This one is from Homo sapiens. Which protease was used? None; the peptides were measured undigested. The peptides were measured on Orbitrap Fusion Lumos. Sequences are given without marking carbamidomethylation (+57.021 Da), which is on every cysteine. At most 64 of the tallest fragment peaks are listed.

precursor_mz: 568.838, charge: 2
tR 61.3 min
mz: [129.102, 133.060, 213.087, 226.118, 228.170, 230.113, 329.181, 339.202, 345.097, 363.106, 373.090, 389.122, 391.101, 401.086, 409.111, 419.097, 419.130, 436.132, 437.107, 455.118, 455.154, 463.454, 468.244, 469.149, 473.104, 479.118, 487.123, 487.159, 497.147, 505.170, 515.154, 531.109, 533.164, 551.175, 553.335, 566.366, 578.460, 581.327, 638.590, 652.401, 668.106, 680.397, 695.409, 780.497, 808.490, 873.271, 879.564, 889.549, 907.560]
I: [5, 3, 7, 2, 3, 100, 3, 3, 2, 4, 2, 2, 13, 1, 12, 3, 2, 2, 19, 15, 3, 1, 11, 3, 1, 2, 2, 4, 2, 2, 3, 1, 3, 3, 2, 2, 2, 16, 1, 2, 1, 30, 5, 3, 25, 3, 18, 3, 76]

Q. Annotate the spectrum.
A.
y2: 230.113
b8: 907.560
int. PQLEIV: 680.397
b7: 808.490
a8: 879.564
int. PQLEI: 581.327
int. PQLE: 468.244
y2-NH3: 213.087
b6: 695.409
b6-H2O++: 339.202
a7: 780.497
b8-H2O: 889.549
y3: 329.181
y1: 133.060
b2: 228.170
int. PQ: 226.118
b5: 566.366

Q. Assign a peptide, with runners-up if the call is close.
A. KVPQLEIVPN - 0.99

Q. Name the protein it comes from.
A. Alpha-S1-casein (CSN1S1, P02662, Bos taurus), residues 120 to 129.

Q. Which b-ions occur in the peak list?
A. b2, b5, b6, b7 and b8.

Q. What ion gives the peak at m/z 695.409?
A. That's b6 at m/z 695.409, in other words the first 6 residues (KVPQLE), charge 1+.